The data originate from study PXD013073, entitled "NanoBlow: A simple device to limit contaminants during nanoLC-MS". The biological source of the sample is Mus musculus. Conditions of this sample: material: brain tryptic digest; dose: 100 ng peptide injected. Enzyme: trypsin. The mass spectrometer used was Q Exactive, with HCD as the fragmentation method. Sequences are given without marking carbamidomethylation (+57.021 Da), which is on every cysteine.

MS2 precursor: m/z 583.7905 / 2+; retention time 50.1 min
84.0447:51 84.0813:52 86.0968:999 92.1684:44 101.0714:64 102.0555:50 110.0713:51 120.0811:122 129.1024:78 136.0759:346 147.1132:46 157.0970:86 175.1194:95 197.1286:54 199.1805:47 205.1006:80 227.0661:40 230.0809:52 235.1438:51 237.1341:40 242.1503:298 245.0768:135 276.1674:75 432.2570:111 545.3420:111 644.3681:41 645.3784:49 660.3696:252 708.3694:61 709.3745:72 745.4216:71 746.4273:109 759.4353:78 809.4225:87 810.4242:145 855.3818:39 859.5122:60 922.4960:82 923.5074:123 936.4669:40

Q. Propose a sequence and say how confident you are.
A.
  EDYVDLGVTR (confidence 99%)

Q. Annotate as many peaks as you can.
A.
immonium E-H2O: 84.04
immonium L/I: 86.10
a(1): 102.06
int. GV-CO: 129.10
immonium Y: 136.08
int. GV: 157.10
y(1): 175.12
b(2)-H2O: 227.07
b(2): 245.08
y(2): 276.17
y(4): 432.26
y(5): 545.34
y(6): 660.37
y(7): 759.44
y(8): 922.50

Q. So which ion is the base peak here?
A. m/z 86.0968: immonium L/I, the immonium ion of leucine or isoleucine.